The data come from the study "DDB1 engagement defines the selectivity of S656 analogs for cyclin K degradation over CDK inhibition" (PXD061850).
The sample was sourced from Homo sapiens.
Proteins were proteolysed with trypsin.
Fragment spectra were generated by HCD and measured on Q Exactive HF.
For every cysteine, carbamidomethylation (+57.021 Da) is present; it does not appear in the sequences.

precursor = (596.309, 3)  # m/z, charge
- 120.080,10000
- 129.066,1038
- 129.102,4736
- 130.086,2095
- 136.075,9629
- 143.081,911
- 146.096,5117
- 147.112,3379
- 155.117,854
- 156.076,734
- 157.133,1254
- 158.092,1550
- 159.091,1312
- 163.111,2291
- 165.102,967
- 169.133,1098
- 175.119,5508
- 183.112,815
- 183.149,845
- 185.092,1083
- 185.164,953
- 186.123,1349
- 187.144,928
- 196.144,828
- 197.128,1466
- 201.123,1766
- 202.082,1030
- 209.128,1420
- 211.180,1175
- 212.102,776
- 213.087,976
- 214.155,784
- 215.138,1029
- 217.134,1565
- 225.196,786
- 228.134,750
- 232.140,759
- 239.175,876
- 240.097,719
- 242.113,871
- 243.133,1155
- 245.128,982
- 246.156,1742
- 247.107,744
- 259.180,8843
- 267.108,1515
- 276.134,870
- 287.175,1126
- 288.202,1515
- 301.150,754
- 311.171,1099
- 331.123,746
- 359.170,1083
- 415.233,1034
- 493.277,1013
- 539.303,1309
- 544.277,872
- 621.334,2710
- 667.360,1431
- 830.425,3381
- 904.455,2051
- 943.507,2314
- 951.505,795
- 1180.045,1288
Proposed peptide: [+26.0157]-FLQESNVLYQHNLR (good, 90%)
Mods: an acetaldehyde adduct on the N-terminus
Calculated mass: 1785.9162 Da
Explained intensity: 49%
Species: Homo sapiens
Order taken from the database: F1-L2, S5-V7, H11-N12
Assignments:
175.119 → y1
288.202 → y2
539.303 → y4
667.360 → y5
830.425 → y6
943.507 → y7
287.175 → b2
415.233 → b3
544.277 → b4
158.092 → y1-NH3
146.096 → a1
259.180 → a2
202.082 → int SN
228.134 → int NL
301.150 → int SNV
331.123 → int ESN
120.080 → immonium F
136.075 → immonium Y